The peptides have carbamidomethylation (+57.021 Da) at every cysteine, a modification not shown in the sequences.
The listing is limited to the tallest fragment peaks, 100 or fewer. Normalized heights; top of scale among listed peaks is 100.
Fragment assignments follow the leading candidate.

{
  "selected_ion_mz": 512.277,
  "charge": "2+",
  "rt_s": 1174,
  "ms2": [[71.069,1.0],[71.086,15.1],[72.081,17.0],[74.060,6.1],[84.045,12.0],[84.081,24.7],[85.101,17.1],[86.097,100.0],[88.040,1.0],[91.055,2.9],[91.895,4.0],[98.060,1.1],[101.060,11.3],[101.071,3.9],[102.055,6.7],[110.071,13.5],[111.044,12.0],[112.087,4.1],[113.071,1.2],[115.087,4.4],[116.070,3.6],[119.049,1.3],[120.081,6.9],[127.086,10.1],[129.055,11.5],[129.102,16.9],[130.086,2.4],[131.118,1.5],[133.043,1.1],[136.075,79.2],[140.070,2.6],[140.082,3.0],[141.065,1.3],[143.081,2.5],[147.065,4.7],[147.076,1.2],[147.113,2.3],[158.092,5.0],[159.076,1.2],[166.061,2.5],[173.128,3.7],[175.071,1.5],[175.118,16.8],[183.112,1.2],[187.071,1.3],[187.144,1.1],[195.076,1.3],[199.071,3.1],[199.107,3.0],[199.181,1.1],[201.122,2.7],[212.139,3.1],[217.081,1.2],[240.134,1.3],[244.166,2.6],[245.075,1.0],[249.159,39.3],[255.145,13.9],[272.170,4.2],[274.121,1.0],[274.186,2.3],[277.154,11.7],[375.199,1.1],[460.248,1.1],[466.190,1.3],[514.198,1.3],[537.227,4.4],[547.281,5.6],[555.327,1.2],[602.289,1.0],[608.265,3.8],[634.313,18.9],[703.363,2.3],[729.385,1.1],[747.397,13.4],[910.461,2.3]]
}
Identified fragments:
y1 +R	175.12
y2 +P	272.17
y4 +ST	460.25
y5 +S	547.28
y6 +S	634.31
y7 +I	747.40
y8 +Y	910.46
b2 +IY	277.15
y1-NH3	158.09
y2-NH3	255.15
y7-H2O	729.39
a2	249.16
int(SS-CO)	147.08
int(IS-CO)	173.13
int(SS)	175.07
int(IS-H2O)	183.11
int(TP)	199.11
int(IS)	201.12
imm(T)	74.06
imm(L/I)	86.10
imm(R-NH3)	112.09
imm(Y)	136.08
Assignment: IYISSSTPR (99%)
Mods: none; Molecular formula: C45H74N12O15; Calculated mass: 1022.5397 Da; Explained intensity: 56%; Source protein: Vitronectin (VTN, A0A6J0AW18); Termini: one end was not made by the enzyme; Order taken from the database: S6-T7

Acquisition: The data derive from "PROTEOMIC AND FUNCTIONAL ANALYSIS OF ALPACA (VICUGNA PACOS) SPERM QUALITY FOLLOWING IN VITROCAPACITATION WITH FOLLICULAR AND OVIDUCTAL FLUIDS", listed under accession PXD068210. The origin of the sample is Vicugna pacos. The sample: material: follicular fluid; time: preovulatory (7-9 mm follicles). enzyme=trypsin. Measured on Q Exactive (HCD).